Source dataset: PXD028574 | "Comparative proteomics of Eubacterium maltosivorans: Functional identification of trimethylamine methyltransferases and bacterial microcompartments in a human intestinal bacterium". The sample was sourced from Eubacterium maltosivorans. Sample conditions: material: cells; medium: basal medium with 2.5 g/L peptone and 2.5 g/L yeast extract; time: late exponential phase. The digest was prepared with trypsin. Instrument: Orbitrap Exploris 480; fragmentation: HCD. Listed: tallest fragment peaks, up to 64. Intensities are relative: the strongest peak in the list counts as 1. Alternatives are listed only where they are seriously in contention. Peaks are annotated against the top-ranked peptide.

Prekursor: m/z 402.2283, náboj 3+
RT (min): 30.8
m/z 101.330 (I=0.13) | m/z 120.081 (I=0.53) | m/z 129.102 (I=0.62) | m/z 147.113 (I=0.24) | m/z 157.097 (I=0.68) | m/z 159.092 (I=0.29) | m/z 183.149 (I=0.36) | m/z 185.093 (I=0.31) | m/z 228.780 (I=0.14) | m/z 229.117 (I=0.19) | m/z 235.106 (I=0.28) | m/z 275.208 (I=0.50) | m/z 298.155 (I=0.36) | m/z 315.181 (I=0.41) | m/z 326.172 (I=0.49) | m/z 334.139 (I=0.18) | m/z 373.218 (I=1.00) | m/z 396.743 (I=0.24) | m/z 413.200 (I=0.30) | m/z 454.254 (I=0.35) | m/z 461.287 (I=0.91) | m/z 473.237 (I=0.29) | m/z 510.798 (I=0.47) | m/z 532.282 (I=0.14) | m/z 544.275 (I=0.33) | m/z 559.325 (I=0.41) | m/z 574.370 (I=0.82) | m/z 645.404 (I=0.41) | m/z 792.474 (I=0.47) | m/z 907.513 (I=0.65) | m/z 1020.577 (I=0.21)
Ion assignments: y(1) (147.113); y(2) (275.208); y(3) (461.287); y(4) (574.370); y(5) (645.404); y(6) (792.474); y(6) 2+ (396.743); y(7) (907.513); y(7) 2+ (454.254); y(8) (1020.577); y(8) 2+ (510.798); y(9) 2+ (559.325); y(9) 3+ (373.218); b(2) (185.093); b(4) (413.200); y(1)-H2O (129.102); a(2) (157.097); int(LD) (229.117); int(WK) (315.181); int(PLD) (326.172); int(DFA) (334.139); int(PLDF) (473.237); int(PLDFA) (544.275); imm. F (120.081); imm. W (159.092)
Interpretation: SPLDFALWKK, 0.99
Mods: none; Formula: C59H89N13O14; Calculated mass: 1203.6652 Da; Precursor error: -1.8 ppm; Explained intensity: 89%; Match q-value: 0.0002; Protein: Cysteine--tRNA ligase (cysS, A0A4P9C7G6); Species: Eubacterium maltosivorans; Precursor neutral mass: 1203.663 Da; Order not shown by the fragments: none